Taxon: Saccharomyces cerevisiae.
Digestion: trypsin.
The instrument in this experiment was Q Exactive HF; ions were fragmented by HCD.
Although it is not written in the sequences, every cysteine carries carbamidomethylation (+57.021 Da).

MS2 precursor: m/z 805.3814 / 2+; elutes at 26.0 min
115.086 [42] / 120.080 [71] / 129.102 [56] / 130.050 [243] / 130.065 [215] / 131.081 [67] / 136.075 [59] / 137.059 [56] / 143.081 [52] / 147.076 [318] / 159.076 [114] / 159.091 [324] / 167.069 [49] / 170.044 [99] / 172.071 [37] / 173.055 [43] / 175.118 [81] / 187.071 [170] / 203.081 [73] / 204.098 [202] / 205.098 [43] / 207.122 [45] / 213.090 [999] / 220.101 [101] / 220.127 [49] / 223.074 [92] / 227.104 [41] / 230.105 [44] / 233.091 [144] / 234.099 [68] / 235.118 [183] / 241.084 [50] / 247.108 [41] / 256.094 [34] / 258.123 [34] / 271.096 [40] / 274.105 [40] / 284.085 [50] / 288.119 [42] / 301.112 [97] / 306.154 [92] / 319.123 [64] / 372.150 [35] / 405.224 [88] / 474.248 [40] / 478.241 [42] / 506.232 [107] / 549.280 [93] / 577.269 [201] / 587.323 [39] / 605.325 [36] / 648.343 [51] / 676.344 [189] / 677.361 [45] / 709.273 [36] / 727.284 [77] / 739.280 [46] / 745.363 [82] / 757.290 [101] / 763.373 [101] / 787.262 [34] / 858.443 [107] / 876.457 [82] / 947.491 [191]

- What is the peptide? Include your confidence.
    AAEPHAVSLAWSADGQ 99%

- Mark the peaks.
  147.076 y1
204.098 y2
319.123 y3
143.081 b2
506.232 b5
577.269 b6
676.344 b7
763.373 b8
876.457 b9
947.491 b10
474.248 b10(2+)
130.050 y1-NH3
187.071 y2-NH3
301.112 y3-H2O
372.150 y4-H2O
745.363 b8-H2O
858.443 b9-H2O
115.086 a2
478.241 a5
549.280 a6
648.343 a7
131.081 int SA-CO
159.076 int SA
173.055 int DG
207.122 int PH-CO
227.104 int EP
235.118 int PH
256.094 int SAD-H2O
258.123 int AW
274.105 int SAD
306.154 int PHA
405.224 int PHAV
159.091 imm. W

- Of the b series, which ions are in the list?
  b2, b5, b6, b7, b8, b9 and b10.

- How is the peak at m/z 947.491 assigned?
  The ion b10 accounts for m/z 947.491: the first 10 residues (AAEPHAVSLA), charge 1+.

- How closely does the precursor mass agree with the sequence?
  That is an error of -3.1 ppm, since the calculated m/z is 805.3839.

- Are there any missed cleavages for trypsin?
  None.